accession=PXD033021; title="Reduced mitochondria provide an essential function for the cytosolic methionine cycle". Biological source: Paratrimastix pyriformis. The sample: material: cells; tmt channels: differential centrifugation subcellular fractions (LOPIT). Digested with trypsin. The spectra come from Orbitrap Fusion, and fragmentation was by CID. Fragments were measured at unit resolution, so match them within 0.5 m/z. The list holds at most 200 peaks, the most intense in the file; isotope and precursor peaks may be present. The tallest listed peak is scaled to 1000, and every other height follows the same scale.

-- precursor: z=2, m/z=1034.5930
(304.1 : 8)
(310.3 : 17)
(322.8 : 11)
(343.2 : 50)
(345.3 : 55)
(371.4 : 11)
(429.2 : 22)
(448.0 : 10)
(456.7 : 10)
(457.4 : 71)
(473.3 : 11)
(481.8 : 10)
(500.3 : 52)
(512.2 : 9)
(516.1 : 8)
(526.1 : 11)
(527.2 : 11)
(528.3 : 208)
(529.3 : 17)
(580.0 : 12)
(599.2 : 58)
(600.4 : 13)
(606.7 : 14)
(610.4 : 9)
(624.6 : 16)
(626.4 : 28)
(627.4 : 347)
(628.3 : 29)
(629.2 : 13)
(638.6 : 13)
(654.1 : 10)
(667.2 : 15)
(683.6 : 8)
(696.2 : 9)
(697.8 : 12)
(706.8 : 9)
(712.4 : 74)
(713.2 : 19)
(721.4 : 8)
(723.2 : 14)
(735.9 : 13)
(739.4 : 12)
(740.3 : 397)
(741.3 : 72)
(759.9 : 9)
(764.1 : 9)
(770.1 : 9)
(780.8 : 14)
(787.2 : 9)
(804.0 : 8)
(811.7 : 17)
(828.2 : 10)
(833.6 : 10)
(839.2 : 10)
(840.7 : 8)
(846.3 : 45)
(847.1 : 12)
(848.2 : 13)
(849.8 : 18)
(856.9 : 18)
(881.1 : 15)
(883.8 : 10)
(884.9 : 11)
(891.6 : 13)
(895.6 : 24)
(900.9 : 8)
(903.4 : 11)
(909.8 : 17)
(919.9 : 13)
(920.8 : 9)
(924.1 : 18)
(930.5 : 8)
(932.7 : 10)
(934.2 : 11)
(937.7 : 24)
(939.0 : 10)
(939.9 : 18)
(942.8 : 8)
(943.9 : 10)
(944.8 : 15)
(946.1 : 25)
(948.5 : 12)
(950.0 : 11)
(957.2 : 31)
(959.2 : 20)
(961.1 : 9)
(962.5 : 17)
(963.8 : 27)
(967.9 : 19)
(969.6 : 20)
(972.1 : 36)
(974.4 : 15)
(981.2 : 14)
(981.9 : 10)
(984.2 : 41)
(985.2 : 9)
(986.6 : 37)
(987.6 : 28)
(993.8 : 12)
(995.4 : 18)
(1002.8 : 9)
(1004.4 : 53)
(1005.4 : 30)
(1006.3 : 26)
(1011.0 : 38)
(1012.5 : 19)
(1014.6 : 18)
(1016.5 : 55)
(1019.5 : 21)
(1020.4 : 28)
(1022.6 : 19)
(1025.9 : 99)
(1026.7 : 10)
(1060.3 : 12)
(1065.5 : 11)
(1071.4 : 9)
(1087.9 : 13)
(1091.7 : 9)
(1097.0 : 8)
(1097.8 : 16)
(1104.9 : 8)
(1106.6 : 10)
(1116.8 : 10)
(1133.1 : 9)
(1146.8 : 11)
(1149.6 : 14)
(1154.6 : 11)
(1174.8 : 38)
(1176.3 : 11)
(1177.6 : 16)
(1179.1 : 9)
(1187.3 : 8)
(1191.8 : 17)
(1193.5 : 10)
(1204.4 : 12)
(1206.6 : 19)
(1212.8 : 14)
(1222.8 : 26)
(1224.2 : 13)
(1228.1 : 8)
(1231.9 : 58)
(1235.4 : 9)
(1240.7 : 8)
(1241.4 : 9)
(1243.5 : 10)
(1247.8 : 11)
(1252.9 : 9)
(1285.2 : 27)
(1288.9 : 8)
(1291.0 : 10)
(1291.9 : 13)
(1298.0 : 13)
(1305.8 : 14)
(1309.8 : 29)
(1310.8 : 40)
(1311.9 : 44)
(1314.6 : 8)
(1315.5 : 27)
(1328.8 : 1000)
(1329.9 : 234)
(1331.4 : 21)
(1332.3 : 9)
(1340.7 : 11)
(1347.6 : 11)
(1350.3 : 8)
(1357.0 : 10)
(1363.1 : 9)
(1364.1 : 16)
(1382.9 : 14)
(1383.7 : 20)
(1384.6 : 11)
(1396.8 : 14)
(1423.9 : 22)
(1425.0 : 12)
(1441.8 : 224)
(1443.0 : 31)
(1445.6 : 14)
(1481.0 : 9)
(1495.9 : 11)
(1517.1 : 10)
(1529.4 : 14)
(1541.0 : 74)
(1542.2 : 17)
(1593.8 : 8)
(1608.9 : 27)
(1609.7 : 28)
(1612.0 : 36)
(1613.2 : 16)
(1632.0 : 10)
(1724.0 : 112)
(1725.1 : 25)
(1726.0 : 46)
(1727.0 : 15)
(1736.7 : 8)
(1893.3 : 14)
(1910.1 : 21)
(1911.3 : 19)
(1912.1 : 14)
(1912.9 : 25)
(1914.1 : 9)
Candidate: [TMT6plex]-LNAVIPGSQLSWLDLGR (99%)
PTMs: a TMT 6/10/11-plex tag on the N-terminus | Monoisotopic mass: 2067.1680 Da | Precursor error: +1.7 ppm | Matched intensity: 57% | Protein match: Uncharacterized protein (PAPYR_3595, A0ABQ8UP40) | Species: Paratrimastix pyriformis | Measured neutral mass: 2067.171 Da | Order not shown by the fragments: S8-L10, W12-L13, L15-R17
Matched peaks: y3 = 345.3 | y7 = 846.3 | y10 = 1174.8 | y11 = 1231.9 | y12 = 1328.8 | y13 = 1441.8 | y14 = 1541.0 | y15 = 1612.0 | y16 = 1726.0 | b1 = 343.2 | b2 = 457.4 | b3 = 528.3 | b4 = 627.4 | b5 = 740.3 | b10 = 1222.8 | b11 = 1309.8 | b13 = 1608.9 | b14 = 1724.0 | y12-H2O = 1310.8 | y13-H2O = 1423.9 | b8-H2O = 963.8 | a3 = 500.3 | prec-H2O++ = 1025.9 | b3 isotope = 529.3 | b4 isotope = 628.3 | y7 isotope = 847.1 | y12 isotope = 1329.9 | y13-H2O isotope = 1425.0 | y13 isotope = 1443.0 | b13 isotope = 1609.7 | b14 isotope = 1725.1 | y16 isotope = 1727.0